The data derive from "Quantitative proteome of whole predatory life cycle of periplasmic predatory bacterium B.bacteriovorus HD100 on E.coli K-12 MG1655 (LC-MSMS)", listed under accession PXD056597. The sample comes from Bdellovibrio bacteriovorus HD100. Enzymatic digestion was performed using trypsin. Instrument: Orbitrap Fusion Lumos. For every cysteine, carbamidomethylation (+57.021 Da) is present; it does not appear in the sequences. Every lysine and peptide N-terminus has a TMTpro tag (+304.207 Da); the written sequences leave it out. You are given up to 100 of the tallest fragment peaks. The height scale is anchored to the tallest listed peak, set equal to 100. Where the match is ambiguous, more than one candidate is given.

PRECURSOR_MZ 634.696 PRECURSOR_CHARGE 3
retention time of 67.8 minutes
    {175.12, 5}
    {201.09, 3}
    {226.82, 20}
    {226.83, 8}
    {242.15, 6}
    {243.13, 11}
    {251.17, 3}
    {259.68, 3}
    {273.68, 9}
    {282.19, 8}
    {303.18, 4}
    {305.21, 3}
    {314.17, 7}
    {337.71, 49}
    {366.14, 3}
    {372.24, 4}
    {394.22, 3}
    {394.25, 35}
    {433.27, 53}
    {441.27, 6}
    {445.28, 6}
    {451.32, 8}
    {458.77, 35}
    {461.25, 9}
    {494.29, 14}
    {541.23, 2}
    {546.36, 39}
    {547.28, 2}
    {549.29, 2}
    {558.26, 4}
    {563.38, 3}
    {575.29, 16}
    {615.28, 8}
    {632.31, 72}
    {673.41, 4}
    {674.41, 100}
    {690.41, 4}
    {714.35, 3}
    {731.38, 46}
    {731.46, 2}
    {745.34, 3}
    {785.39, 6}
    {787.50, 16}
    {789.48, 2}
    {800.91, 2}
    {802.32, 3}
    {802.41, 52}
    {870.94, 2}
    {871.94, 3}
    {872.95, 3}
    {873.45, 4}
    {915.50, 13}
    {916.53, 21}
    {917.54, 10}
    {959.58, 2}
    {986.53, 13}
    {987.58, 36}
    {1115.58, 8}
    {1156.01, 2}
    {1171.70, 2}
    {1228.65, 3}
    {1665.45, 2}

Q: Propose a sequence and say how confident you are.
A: QIQIEAIAVGNGTAGR (99%)

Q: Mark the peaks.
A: y1 175.12, int(EA) 201.09, int(IQ) 242.15, int(IE) 243.13, y3 303.18, intact tag 305.21, int(IEA) 314.17, b1 433.27, y5 461.25, b2 546.36, y12-H2O^2 549.29, y6-NH3 558.26, y6 575.29, y7-NH3 615.28, y7 632.31, b3 674.41, y8-NH3 714.35, y8 731.38, y9-NH3 785.39, b4 787.50, y9 802.41, y10 915.50, a6 959.58, y11 986.53, b6 987.58, y12 1115.58, b8 1171.70, y13 1228.65

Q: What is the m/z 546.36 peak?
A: That peak, m/z 546.36, is b2: the first 2 residues (QI), charge 1+.

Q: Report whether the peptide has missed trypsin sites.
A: No site was missed.

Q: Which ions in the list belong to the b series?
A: b1, b2, b3, b4, b6 and b8.

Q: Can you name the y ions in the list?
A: y1, y3, y5, y6, y7, y8, y9, y10, y11, y12 and y13.